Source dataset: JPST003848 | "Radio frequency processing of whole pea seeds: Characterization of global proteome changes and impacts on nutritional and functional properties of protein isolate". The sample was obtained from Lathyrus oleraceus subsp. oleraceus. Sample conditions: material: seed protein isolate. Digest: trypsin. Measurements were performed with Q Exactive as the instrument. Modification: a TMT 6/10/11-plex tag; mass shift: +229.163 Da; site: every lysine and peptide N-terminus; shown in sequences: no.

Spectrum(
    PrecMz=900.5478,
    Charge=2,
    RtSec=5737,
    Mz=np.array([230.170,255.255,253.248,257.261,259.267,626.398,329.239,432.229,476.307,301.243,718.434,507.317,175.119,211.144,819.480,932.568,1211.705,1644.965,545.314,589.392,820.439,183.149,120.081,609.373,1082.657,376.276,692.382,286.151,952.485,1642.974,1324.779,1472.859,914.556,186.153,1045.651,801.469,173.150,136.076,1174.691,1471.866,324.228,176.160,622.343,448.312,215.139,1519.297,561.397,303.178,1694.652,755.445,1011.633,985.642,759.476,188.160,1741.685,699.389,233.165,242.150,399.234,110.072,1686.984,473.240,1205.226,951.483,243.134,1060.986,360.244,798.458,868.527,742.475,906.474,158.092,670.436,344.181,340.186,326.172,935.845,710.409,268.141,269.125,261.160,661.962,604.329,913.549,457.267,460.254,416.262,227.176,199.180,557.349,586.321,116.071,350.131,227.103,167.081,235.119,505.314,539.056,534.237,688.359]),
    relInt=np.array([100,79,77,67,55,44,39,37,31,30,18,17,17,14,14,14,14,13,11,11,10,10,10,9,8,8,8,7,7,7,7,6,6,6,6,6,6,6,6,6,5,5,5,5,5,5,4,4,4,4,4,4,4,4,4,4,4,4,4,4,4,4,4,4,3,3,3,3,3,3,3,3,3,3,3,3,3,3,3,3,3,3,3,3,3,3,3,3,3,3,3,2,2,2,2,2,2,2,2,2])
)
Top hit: VFIETILEPLIQR
Reliability: confident, 99%
Other possibilities: none
Theoretical neutral mass: 1799.0760 Da
Precursor error: +2.8 ppm
Share of listed intensity explained: 44%
Protein match: Dihydroorotase, mitochondrial (KIW84_073797, A0A9D4VPV0)
Residues: 152-164
Protein's organism: Pisum sativum
Identified fragments: immonium F (120.081), y1-NH3 (158.092), y1 (175.119), whole tag (230.170), y2-NH3 (286.151), a1 (301.243), y2 (303.178), internal-PLI (324.228), internal-IET-H2O (326.172), b1 (329.239), internal-LEP (340.186), internal-IET (344.181), y3-NH3 (399.234), y3 (416.262), a2 (448.312), internal-IETI (457.267), b2 (476.307), a3 (561.397), b3 (589.392), y5-NH3 (609.373), y5 (626.398), b4 (718.434), y6 (755.445), b5-H2O (801.469), b5 (819.480), y7 (868.527), b6-H2O (914.556), b6 (932.568), b7 (1045.651), y9 (1082.657), b8 (1174.691), y10 (1211.705), y11 (1324.779), y12 (1471.866), y12 isotope (1472.859)